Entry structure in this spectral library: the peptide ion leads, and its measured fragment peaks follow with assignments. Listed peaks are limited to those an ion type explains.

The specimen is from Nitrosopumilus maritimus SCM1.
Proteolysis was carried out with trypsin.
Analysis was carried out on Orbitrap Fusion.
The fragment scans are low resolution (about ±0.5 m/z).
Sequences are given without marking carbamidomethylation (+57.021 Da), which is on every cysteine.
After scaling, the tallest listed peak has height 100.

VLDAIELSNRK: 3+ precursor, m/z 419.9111
129.17	78	y1-H2O
147.16	53	y1
185.22	69	a2
213.21	17	b2
300.20	37	a3
373.77	16	y6^2
430.27	20	y7^2
504.38	52	y4
523.38	26	y9^2
617.45	58	y5
618.43	30	y5 M+1
746.48	100	y6
747.46	43	y6 M+1
Probability: 98%

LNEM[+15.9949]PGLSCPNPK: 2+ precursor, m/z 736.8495
129.14	15	y1-H2O
228.12	17	b2
357.20	31	b3
455.18	12	y4
504.19	12	b4
702.40	16	y6
727.90	13	precursor-H2O^2
858.42	8	b8
872.35	15	y8
873.42	10	y8 M+1
969.57	100	y9
970.51	38	y9 M+1
1115.42	9	b10
1116.46	26	y10
1229.56	17	b11
Probability: 99%

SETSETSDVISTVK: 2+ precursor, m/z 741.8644
147.16	16	y1
189.11	56	a2
217.14	87	b2
246.19	11	y2
300.14	30	b3-H2O
318.16	31	b3
347.25	13	y3
387.25	26	b4-H2O
434.28	38	y4
435.29	9	y4 M+1
516.28	22	b5-H2O
547.46	29	y5
633.92	11	y12^2
646.50	15	y6
732.93	16	precursor-H2O^2
761.51	19	y7
848.53	52	y8
849.48	19	y8 M+1
949.56	100	y9
950.57	38	y9 M+1
1021.54	12	a10
1060.63	14	y10-H2O
1078.56	61	y10
1079.58	29	y10 M+1
1165.63	65	y11
1166.63	27	y11 M+1
1266.71	59	y12
1267.73	38	y12 M+1
Probability: 99%

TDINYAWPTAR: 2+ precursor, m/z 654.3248
175.15	8	y1
189.12	8	a2
217.07	30	b2
228.17	12	y2-H2O
246.19	14	y2
312.18	5	b3-H2O
329.16	6	y3-H2O
330.22	14	b3
347.21	11	y3
427.28	20	b4-NH3 or y4-NH3
444.28	100	y4 or b4
607.29	7	b5
613.42	6	y5-NH3
630.36	81	y5
631.36	27	y5 M+1
661.35	5	b6-NH3
678.32	5	b6
701.44	96	y6
702.41	25	y6 M+1
864.50	55	y7
865.45	26	y7 M+1
961.57	67	b8
962.58	38	b8 M+1
978.54	68	y8
979.51	30	y8 M+1
1091.70	12	y9
Probability: 99%

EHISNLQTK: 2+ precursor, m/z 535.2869
110.11	19	H immonium
129.12	36	y1-H2O
147.13	21	y1
231.14	25	y2-NH3
239.13	10	a2
248.22	27	y2
249.13	100	b2-H2O
267.12	67	b2
359.28	10	y3-NH3
362.24	16	b3-H2O
376.26	9	y3
380.20	22	b3
470.80	25	y8^2
526.32	62	precursor-H2O^2
603.39	17	y5
676.37	9	b6-H2O
690.40	78	y6
691.42	25	y6 M+1
694.43	13	b6
803.53	65	y7
Probability: 99%

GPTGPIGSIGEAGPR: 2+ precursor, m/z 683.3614
127.10	16	a2
155.09	18	b2
238.09	8	b3-H2O
256.12	14	b3
295.20	11	b4-H2O
313.18	13	b4
329.23	7	y3
392.27	3	b5-H2O
400.27	12	y4
495.39	8	a6
505.33	9	b6-H2O
523.31	12	b6
524.39	3	b6 M+1
527.36	26	y11^2
529.31	3	y5
555.85	14	y12^2
562.45	3	b7-H2O
586.39	32	y6
587.36	7	y6 M+1
649.35	4	b8-H2O
654.87	9	y14^2
674.42	17	precursor-H2O^2
699.42	14	y7
700.46	5	y7 M+1
786.49	25	y8
787.46	7	y8 M+1
825.44	3	y9-H2O
826.50	4	y9-NH3
843.50	100	y9
844.47	37	y9 M+1
956.59	16	y10
957.63	8	y10 M+1
966.62	3	b11
1053.67	53	y11
1054.64	28	y11 M+1
1110.65	34	y12
1211.71	26	y13
1212.68	18	y13 M+1
Probability: 99%